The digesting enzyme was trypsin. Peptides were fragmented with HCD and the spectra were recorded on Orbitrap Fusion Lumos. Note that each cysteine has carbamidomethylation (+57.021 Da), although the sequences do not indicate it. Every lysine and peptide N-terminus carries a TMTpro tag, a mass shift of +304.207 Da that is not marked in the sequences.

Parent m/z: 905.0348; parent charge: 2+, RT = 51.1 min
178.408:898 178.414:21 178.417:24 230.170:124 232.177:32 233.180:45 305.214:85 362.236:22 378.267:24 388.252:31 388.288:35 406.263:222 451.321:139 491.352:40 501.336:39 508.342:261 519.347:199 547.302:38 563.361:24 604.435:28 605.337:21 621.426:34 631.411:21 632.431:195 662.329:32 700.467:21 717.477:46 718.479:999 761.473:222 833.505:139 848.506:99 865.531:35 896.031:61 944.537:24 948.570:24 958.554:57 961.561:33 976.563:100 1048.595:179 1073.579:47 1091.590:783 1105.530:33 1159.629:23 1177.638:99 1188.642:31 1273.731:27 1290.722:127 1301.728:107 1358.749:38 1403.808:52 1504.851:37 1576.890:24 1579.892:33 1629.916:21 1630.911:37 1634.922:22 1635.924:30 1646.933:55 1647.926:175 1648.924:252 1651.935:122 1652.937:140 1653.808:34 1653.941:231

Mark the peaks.
y1 +K 451.321; y2 +G 508.342; y3 +L 621.426; y4 +P 718.479; y5 +D 833.505; y6 +Q 961.561; y7 +S 1048.595; y8 +E 1177.638; y9 +L 1290.722; y10 +I 1403.808; b1 +T 406.263; b2 +I 519.347; b3 +L 632.431; b4 +E 761.473; b5 +S 848.506; b6 +Q 976.563; b7 +D 1091.590; b8 +P 1188.642; b9 +L 1301.728; b10 +G 1358.749; y4-H2O 700.467; y6-NH3 944.537; y8-H2O 1159.629; b2-H2O 501.336; b6-H2O 958.554; b7-H2O 1073.579; a1 378.267; a2 491.352; a3 604.435; a6 948.570; a9 1273.731; precursor-H2O 2+ 896.031; cleaved tag 305.214

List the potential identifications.
TILESQDPLGK
Confidence: 0.99

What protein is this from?
tRNA pseudouridine synthase-like 1 (PUSL1, Q8N0Z8), residues 256 to 266.